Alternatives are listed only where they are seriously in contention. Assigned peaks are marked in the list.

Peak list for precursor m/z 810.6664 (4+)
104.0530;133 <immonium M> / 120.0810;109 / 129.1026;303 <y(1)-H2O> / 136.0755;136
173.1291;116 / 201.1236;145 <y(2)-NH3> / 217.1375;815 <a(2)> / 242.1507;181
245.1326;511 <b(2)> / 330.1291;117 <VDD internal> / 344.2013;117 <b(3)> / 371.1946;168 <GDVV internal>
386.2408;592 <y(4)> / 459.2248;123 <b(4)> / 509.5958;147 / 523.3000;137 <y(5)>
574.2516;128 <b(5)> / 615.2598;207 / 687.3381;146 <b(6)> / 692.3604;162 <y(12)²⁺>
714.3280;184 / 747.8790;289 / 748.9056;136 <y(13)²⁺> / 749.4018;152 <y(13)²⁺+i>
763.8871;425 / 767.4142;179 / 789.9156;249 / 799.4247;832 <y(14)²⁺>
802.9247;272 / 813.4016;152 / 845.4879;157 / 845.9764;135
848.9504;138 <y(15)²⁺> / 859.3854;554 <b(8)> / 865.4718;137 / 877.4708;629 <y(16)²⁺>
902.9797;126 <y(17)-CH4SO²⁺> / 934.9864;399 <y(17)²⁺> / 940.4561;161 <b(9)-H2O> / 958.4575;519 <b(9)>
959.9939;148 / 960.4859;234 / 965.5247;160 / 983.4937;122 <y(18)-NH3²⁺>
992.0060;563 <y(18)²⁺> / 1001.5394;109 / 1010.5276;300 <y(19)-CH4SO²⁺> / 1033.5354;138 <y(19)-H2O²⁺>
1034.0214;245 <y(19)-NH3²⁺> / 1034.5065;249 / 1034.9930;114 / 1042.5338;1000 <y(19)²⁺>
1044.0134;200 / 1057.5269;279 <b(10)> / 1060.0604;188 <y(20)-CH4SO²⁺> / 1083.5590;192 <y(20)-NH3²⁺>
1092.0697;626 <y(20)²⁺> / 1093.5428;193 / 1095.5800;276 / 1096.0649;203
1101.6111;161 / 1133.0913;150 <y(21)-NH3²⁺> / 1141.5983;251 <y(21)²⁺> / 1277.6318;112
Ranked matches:
1. MLVDDLGDVVVTNDGVTILREM(ox)SVEHPAAK: confident
Precursor mass error: +4.7 ppm; Measured neutral mass: 3238.636 Da

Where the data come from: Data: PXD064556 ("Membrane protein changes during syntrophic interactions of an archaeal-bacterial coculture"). The study's record names Nitratidesulfovibrio vulgaris str. Hildenborough and Methanococcus maripaludis S2. Sample conditions: treatment: monoculture; material: whole cells; medium: CCMA medium, anaerobic, 37 °C; time: stationary phase. Protein cleavage by trypsin. Fragment spectra were generated by HCD and measured on Orbitrap Exploris 480.